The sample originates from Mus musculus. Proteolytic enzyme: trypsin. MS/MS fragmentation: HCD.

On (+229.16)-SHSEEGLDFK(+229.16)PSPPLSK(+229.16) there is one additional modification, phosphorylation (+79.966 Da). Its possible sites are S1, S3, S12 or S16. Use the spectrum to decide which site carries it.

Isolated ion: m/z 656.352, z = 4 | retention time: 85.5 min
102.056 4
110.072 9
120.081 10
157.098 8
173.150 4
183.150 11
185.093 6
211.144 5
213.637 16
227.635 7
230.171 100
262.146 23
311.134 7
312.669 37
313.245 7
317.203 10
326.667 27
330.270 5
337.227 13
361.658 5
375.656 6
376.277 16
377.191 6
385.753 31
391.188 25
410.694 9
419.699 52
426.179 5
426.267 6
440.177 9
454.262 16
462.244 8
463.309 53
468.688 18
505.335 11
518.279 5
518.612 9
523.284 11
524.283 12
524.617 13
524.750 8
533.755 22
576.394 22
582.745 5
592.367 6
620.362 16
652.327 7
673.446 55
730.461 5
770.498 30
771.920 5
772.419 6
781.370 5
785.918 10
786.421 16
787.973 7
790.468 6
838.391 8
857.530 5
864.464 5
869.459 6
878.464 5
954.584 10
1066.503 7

The modification sits at S3, so the peptide is (+229.16)-SHS(+79.97)EEGLDFK(+229.16)PSPPLSK(+229.16). A modification at S3 accounts for b2^2 at 227.635, b1 at 317.203 and b2 at 454.262, whereas one at S1 does not. Fits S3, not S12: b5^2 at 440.177, b6^2 at 468.688 and y7 at 954.584. Placement on S3 fits y5^2 at 385.753, y2 at 463.309 and y4 at 673.446; placement on S16 does not.

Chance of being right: 99%
Interpreted peaks: 102.056 (imm. E) | 110.072 (imm. H) | 120.081 (imm. F) | 157.098 (PS-28 internal) | 183.150 (PL-28 internal) | 185.093 (PS internal) | 211.144 (PL internal) | 227.635 (b2^2) | 230.171 (intact tag) | 262.146 (b3-98^2) | 311.134 (b3^2) | 317.203 (b1) | 326.667 (b4-98^2) | 337.227 (y4^2) | 375.656 (b4^2) | 376.277 (y1) | 385.753 (y5^2) | 391.188 (b5-98^2) | 419.699 (b6-98^2) | 426.267 (a2) | 440.177 (b5^2) | 454.262 (b2) | 463.309 (y2) | 468.688 (b6^2) | 505.335 (FK(+229.16) internal) | 523.284 (b3-98) | 533.755 (b8-98^2) | 576.394 (y3) | 582.745 (b8^2) | 620.362 (DFK(+229.16) internal) | 652.327 (b4-98) | 673.446 (y4) | 770.498 (y5) | 781.370 (b5-98) | 785.918 (b10-98^2) | 786.421 (b10-98^2 iso1) | 838.391 (b6-98) | 857.530 (y6) | 954.584 (y7) | 1066.503 (b8-98)